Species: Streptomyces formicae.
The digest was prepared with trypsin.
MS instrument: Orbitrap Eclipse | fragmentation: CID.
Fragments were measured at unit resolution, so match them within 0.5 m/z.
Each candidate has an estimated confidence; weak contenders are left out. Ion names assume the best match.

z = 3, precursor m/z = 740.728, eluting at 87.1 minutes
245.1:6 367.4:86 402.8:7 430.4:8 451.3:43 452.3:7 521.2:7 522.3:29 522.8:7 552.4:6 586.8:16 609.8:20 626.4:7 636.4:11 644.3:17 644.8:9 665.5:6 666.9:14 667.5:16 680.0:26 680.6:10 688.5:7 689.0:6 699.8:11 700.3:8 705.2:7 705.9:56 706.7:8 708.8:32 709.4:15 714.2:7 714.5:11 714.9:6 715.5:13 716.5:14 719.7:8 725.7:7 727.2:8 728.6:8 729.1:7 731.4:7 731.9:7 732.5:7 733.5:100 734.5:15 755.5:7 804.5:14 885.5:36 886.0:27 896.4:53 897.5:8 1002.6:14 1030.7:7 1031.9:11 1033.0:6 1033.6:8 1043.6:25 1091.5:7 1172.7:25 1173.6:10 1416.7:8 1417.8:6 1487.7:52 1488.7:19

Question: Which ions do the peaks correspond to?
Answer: 451.3 y(1); 522.3 y(2); 636.4 y(3); 804.5 y(5); 402.8 y(5)^2+; 896.4 b(5); 1043.6 b(6); 1172.7 b(7); 586.8 b(7)^2+; 644.3 b(8)^2+; 1416.7 b(9); 708.8 b(9)^2+; 885.5 b(13)^2+; 699.8 b(9)-18^2+; 367.4 y(4)^2+ or b(4)^2+; 715.5 y(4)-18 or b(4)-18; 716.5 y(4)-17 or b(4)-17; 733.5 y(4) or b(4); 1487.7 y(10) or b(10); 452.3 y(1) isotope; 897.5 b(5) isotope; 1173.6 b(7) isotope; 1417.8 b(9) isotope

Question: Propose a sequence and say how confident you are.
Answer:
1. [+304.2071]-LLDSYFEDEAPNAK[+304.2071]	0.99